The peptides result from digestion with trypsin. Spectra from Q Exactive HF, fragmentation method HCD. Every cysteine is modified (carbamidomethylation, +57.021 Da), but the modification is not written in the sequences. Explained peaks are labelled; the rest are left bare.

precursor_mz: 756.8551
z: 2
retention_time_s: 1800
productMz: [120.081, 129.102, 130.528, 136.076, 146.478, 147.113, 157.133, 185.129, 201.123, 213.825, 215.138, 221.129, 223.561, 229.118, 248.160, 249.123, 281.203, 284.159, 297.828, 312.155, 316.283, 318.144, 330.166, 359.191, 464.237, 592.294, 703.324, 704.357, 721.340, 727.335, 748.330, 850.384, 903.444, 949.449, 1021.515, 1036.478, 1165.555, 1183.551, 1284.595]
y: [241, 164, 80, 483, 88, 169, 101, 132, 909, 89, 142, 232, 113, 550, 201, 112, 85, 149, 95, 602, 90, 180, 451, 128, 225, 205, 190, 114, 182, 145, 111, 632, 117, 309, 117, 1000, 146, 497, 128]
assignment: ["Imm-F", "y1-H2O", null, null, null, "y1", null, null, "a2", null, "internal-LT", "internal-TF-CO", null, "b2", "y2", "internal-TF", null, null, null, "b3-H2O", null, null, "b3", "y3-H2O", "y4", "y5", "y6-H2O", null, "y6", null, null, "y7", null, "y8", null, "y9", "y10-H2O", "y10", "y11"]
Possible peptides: {"DLTFSVEEQSETK": 0.99}
Molecular formula: C64H101N15O27 | Error: -2.3 ppm | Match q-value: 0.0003 | Order not shown by the fragments: D1-L2, S10-E11